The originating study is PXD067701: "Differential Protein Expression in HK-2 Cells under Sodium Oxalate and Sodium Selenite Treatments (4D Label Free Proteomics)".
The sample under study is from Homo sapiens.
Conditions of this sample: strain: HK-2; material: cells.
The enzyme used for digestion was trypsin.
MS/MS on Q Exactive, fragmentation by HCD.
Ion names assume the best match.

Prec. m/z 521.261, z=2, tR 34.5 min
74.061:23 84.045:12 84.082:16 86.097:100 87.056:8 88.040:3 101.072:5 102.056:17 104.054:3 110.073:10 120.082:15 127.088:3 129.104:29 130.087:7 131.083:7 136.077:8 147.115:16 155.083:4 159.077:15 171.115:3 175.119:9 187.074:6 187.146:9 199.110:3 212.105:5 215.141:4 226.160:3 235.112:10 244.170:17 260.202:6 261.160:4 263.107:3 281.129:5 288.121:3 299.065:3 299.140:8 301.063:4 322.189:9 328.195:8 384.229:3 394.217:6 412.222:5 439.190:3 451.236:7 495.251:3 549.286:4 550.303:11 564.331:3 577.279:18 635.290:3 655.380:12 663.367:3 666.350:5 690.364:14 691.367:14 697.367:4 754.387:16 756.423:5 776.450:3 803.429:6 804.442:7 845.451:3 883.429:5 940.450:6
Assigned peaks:
ion	m/z
a(1)	74.061
Imm-E-18	84.045
Imm-E	102.056
Imm-F	120.082
a(2)	131.083
b(2)	159.077
y(1)	175.119
b(3)	288.121
y(2)	322.189
y(3)	451.236
y(4)	550.303
y(5)	697.367
y(6)	754.387
y(7)	883.429
y(8)	940.450
Top candidate: TGEGFVEFR 99%
Chemical formula: C47H68N12O15 | Share of listed intensity explained: 27% | Backbone bonds with an ion: 8 of 8 | From protein: RNA-binding protein 12 (RBM12, Q9NTZ6) | Location: 471-479 | Neutral mass: 1040.507 Da | Stretches of unproven order: none